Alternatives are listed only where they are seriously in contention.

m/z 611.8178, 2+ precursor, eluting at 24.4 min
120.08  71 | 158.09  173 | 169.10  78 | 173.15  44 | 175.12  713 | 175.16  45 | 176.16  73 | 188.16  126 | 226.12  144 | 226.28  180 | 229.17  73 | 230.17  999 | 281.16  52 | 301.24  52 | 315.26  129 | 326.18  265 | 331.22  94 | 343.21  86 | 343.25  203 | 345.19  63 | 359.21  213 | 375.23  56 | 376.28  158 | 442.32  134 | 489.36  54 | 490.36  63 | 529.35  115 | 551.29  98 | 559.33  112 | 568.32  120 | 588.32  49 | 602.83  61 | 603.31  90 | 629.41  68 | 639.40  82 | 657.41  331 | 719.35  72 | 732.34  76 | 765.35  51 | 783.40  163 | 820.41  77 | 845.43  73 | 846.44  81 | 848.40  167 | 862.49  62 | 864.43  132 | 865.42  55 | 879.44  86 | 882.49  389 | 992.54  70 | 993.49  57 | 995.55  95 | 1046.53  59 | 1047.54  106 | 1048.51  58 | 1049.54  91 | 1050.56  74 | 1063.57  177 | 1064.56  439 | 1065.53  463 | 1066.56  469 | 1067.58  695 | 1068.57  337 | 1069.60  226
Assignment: [TMT6plex]-EVTC[Carbamidomethyl]EISR - 99%
Formula: C47[13C]4H88N13[15N]O18S; Calculated mass: 1221.6226 Da; Precursor error: -1.3 ppm; Explained intensity: 28%; Cleavages seen: 6 of 7; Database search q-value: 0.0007; Observed mass: 1221.621 Da; Stretches of unproven order: I6-S7
Assignments:
intact tag 230.17
y1 175.12
b1 359.21
y1-NH3 158.09
b5 848.40
y7 864.43
b3 559.33
a1 331.22
precursor-NH3++ 603.31
b4 719.35
b7 1048.51
y3 375.23
y6 765.35

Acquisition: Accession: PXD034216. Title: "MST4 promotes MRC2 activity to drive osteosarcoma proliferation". The material is from Homo sapiens. Cell pellets lysed in SDT buffer, FASP trypsin digestion, TMT 6-plex labelling, high-pH reverse-phase fractionation, nanoLC C18 separation, Orbitrap data-dependent top10 HCD acquisition in positive mode. The digestion used trypsin. Setup: Orbitrap Fusion, HCD.